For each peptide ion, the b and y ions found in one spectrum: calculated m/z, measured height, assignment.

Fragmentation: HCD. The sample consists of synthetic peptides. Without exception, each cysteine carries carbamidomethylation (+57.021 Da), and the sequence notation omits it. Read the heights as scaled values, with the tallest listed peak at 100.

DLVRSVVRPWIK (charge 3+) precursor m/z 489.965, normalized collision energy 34
```text
- 147.113 <46> y1
- 229.118 <12> b2
- 242.648 <1> b4++
- 260.197 <7> y2
- 272.168 <1> y4++
- 328.187 <4> b3
- 335.698 <1> b6++
- 446.276 <2> y3
- 449.287 <2> y7++
- 463.283 <15> b8++
- 484.288 <8> b4
- 492.803 <2> y8++
- 511.809 <5> b9++
- 543.329 <6> y4
- 570.854 <1> y9++
- 571.320 <3> b5
- 604.849 <100> b10++
- 620.388 <12> y10++
- 661.391 <50> b11++
- 670.388 <23> b6
- 676.930 <2> y11++
- 699.430 <1> y5
- 769.457 <2> b7
- 798.498 <2> y6
- 925.558 <1> b8
- 984.599 <1> y8
- 1208.690 <1> b10
```

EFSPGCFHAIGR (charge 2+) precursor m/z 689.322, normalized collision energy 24
```text
- 175.119 <1> y1
- 232.140 <11> y2
- 277.118 <7> b2
- 345.224 <5> y3
- 364.150 <6> b3
- 416.262 <7> y4
- 430.713 <1> y7++
- 459.224 <4> y8++
- 507.751 <100> y9++
- 551.267 <53> y10++
- 553.320 <8> y5
- 624.801 <7> y11++
- 700.389 <7> y6
- 825.324 <1> b7
- 860.420 <3> y7
- 917.441 <5> y8
- 962.383 <3> b8
- 1014.494 <35> y9
- 1033.420 <3> b9
- 1101.526 <11> y10
- 1146.504 <5> b10
```

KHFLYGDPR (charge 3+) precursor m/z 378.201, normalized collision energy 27
```text
- 133.584 <1> b2++
- 136.589 <1> y2++
- 175.119 <7> y1
- 194.103 <1> y3++
- 207.118 <1> b3++
- 222.614 <1> y4++
- 263.660 <1> b4++
- 266.161 <4> b2
- 272.172 <100> y2
- 304.145 <1> y5++
- 345.192 <1> b5++
- 373.703 <1> b6++
- 387.199 <1> y3
- 413.230 <8> b3
- 431.216 <4> b7++
- 434.222 <1> y7++
- 444.220 <8> y4
- 526.314 <5> b4
- 607.283 <5> y5
- 689.377 <1> b5
- 720.367 <1> y6
- 746.398 <1> b6
- 867.436 <1> y7
```

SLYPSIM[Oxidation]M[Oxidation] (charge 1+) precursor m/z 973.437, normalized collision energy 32
```text
- 166.053 <7> y1
- 201.123 <13> b2
- 313.089 <90> y2
- 364.187 <12> b3
- 426.173 <22> y3
- 461.239 <6> b4
- 513.205 <7> y4
- 548.271 <2> b5
- 610.258 <100> y5
- 661.356 <2> b6
- 773.321 <12> y6
- 808.391 <1> b7
```

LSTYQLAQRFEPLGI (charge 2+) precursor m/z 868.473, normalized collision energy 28
```text
- 132.102 <1> y1
- 189.123 <4> y2
- 201.123 <3> b2
- 302.171 <3> b3
- 302.207 <7> y3
- 399.260 <100> y4
- 465.234 <3> b4
- 528.303 <4> y5
- 531.291 <5> b9++
- 593.293 <9> b5
- 604.825 <2> b10++
- 636.359 <1> y11++
- 669.346 <16> b11++
- 675.371 <2> y6
- 706.377 <5> b6
- 717.872 <14> b12++
- 774.414 <3> b13++
- 777.414 <3> b7
- 802.925 <5> b14++
- 831.472 <13> y7
- 905.473 <2> b8
- 959.531 <18> y8
- 1030.568 <36> y9
- 1061.574 <7> b9
- 1143.652 <25> y10
- 1208.642 <10> b10
- 1271.711 <16> y11
- 1337.685 <84> b11
- 1434.774 <5> y12
- 1535.822 <1> y13
- 1547.822 <1> b13
- 1604.843 <1> b14
- 1622.854 <1> y14
```

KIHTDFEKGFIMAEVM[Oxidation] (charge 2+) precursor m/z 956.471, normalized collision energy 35
```text
- 166.053 <100> y1
- 242.186 <5> b2
- 265.122 <68> y2
- 379.245 <16> b3
- 465.201 <5> y4
- 480.293 <7> b4
- 595.320 <12> b5
- 602.311 <10> b10++
- 658.854 <5> b11++
- 724.374 <8> b12++
- 742.388 <6> b6
- 824.414 <6> b14++
- 871.431 <21> b7
- 873.948 <5> b15++
- 892.423 <76> y15++
- 999.526 <12> b8
- 1056.547 <4> b9
- 1203.616 <12> b10
- 1316.700 <8> b11
```